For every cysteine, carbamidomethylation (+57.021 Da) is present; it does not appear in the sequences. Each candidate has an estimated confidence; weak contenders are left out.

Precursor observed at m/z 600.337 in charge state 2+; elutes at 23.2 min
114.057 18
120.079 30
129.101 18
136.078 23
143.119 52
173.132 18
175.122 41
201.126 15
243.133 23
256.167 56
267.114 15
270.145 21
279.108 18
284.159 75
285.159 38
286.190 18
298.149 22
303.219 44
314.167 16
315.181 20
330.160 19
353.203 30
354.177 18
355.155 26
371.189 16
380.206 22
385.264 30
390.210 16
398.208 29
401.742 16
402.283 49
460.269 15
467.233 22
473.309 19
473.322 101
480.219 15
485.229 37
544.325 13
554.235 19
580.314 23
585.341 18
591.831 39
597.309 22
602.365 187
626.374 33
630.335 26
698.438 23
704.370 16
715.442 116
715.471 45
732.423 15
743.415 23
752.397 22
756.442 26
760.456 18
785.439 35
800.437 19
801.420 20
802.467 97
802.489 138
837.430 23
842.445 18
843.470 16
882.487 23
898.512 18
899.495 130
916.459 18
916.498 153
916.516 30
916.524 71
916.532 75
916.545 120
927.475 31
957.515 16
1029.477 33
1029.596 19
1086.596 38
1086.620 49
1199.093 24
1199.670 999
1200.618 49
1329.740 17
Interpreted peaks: y1 175.122; y2 303.219; y3 402.283; y4 473.322; y5 602.365; y6 715.442; y7 802.467; y7++ 401.742; y8 916.524; y9 1029.596; y10 1086.620; b1 114.057; b3 284.159; b4 398.208; b5 485.229; y2-NH3 286.190; y5-NH3 585.341; y7-NH3 785.439; y8-H2O 898.512; y8-NH3 899.495; b5-H2O 467.233; b6-H2O 580.314; a3 256.167; precursor-NH3++ 591.831; precursor 1199.670; int. GLN 285.159
What it could be:
* (ac)-AGLNSLEAVKR [secure, 99%]
Monoisotopic mass: 1198.6670 Da
Intensity explained: 58%
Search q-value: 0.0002
Source protein: Tropomyosin alpha-4 chain (Tpm4, Q6IRU2)
Protein positions: 2-12

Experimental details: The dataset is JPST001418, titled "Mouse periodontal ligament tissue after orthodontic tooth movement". The biological material was derived from Mus musculus. Sample conditions: strain: C57BL/6J; material: periodontal ligament, distal side (tension); treatment: orthodontic tooth movement (Ni-Ti coil spring, 25 gf); time: 14 days. Protease used: trypsin. Acquisition was done on TripleTOF 5600.